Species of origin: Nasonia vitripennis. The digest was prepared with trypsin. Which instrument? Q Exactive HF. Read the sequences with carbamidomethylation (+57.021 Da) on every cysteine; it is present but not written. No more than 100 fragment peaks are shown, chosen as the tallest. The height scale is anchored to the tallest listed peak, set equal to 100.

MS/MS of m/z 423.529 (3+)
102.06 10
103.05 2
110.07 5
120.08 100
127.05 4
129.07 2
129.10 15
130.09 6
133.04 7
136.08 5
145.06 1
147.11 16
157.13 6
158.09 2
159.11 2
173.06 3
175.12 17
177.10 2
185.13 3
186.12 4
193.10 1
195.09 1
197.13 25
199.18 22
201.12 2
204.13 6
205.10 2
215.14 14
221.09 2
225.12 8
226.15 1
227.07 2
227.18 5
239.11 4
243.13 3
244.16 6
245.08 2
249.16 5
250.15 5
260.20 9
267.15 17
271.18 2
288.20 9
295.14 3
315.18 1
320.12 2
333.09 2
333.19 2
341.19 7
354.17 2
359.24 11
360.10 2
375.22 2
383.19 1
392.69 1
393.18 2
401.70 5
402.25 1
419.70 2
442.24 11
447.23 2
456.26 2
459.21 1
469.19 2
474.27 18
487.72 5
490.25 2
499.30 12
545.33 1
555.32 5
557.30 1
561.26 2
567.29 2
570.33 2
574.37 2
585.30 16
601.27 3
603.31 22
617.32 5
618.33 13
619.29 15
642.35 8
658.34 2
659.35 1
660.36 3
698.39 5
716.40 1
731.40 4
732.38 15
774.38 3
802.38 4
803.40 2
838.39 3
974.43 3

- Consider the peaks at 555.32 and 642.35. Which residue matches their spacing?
  Delta = 87.03; match: serine (S) (residue mass 87.03).

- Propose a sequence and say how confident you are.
  #1 FFGDCSITHGK	0.99

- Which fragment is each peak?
    147.11 y1
  204.13 y2
  341.19 y3
  442.24 y4
  555.32 y5
  642.35 y6
  802.38 y7
  401.70 y7++
  459.21 y8++
  974.43 y9
  487.72 y9++
  561.26 y10++
  295.14 b2
  129.10 y1-H2O
  130.09 y1-NH3
  186.12 y2-H2O
  392.69 y7-H2O++
  393.18 y7-NH3++
  267.15 a2
  320.12 int. FGD
  333.09 int. GDC
  110.07 immonium H
  120.08 immonium F
  133.04 immonium C(cam)

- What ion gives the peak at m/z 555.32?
  Peak at m/z 555.32, assigned y5: the last 5 residues (ITHGK), charge 1+.